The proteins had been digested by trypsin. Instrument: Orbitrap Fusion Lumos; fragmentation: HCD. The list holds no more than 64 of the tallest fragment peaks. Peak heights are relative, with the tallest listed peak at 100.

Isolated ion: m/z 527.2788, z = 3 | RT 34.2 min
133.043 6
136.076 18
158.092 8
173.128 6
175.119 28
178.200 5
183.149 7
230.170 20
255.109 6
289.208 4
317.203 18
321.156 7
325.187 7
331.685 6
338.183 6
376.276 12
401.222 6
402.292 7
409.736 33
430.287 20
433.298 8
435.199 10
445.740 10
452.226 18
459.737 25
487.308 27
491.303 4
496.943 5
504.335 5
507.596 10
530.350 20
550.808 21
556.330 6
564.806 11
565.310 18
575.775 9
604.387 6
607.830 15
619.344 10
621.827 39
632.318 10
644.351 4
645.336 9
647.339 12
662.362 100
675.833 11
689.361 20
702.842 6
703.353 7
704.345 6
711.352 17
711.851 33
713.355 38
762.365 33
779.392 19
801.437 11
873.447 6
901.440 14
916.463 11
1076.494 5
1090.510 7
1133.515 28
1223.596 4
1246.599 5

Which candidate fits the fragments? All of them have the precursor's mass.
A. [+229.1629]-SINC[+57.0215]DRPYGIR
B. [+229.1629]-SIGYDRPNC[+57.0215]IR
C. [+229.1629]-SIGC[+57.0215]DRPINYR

C, [+229.1629]-SIGC[+57.0215]DRPINYR.

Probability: 99%
Ions assigned: 133.043: Imm-C(cam), 136.076: Imm-Y, 158.092: y1-NH3, 175.119: y1, 230.170: cleaved tag, 289.208: a1, 317.203: b1, 321.156: y2-NH3, 325.187: internal PIN, 331.685: y5++, 338.183: y2, 401.222: y6-NH3++, 402.292: a2, 409.736: y6++, 430.287: b2, 435.199: y3-NH3, 452.226: y3, 459.737: b6++, 487.308: b3, 564.806: b8++, 565.310: y4, 575.775: y9++, 619.344: a4, 621.827: b9++, 632.318: y10++, 645.336: y5-NH3, 647.339: b4, 662.362: y5, 703.353: b10++, 762.365: b5, 801.437: y6-NH3, 901.440: b6-NH3, 916.463: y7-NH3, 1076.494: y8-NH3, 1133.515: y9-NH3, 1246.599: y10-NH3